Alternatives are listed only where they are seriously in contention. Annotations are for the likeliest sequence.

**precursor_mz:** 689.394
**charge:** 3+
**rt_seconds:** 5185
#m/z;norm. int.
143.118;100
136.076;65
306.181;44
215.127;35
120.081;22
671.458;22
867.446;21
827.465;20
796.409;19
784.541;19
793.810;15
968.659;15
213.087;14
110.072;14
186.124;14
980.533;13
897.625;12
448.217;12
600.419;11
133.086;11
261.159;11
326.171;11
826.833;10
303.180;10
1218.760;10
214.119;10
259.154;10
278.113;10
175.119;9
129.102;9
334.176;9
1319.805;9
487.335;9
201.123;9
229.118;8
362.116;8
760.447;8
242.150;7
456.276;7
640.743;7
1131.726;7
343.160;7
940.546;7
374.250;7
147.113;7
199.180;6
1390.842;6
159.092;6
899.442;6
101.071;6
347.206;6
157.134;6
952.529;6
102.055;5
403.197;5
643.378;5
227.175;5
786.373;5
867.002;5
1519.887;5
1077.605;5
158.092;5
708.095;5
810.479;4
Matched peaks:
* 147.113 = y1
* 374.250 = y3
* 487.335 = y4
* 600.419 = y5
* 671.458 = y6
* 784.541 = y7
* 897.625 = y8
* 968.659 = y9
* 1131.726 = y10
* 1218.760 = y11
* 1319.805 = y12
* 1390.842 = y13
* 1519.887 = y14
* 760.447 = y14++
* 867.002 = y16++
* 334.176 = b2
* 448.217 = b3
* 129.102 = y1-H2O
* 143.118 = a1
* 306.181 = a2
* 186.124 = internal NV-CO
* 199.180 = internal LL-CO
* 201.123 = internal VE-CO
* 214.119 = internal NV
* 227.175 = internal LL
* 229.118 = internal VE
* 278.113 = internal YN
* 343.160 = internal NVE
* 102.055 = imm. E
* 136.076 = imm. Y
ID: (+57.02)-LYNVEATSYALLALLARK [fair, 65%]
Measured neutral mass: 2065.160 Da

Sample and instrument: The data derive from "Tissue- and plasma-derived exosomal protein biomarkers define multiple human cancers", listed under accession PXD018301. Species listed for the study: Homo sapiens and Mus musculus. Conditions of this sample: strain: 4T1 (breast cancer cell line); material: exosomes from cell culture supernatant; extract: sequential ultracentrifugation, tryptic digest. Cleaved with trypsin. Note that fragmentation was by HCD.